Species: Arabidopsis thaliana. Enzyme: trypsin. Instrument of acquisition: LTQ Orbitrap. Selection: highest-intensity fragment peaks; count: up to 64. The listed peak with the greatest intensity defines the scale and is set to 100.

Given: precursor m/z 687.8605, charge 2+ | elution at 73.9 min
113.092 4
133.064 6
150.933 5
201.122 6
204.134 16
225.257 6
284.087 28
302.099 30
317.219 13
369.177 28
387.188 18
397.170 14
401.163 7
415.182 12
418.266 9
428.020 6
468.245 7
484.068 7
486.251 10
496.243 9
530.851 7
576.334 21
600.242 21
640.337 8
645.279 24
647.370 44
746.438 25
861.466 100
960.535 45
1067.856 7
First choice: EGDLVDVAGTTIGK (confident, 99%)
Modifications: none | Calculated monoisotopic mass: 1373.7038 Da | Error: +1.9 ppm | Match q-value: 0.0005 | Precursor neutral mass: 1373.706 Da | Order not fixed by the main ion series: E1-D3, G9-T10, G13-K14
Peak assignments: 204.134 [y2]; 284.087 [b3-H2O]; 302.099 [b3]; 317.219 [y3]; 387.188 [a4]; 397.170 [b4-H2O]; 415.182 [b4]; 418.266 [y4]; 496.243 [b5-H2O]; 576.334 [y6]; 647.370 [y7]; 746.438 [y8]; 861.466 [y9]; 960.535 [y10]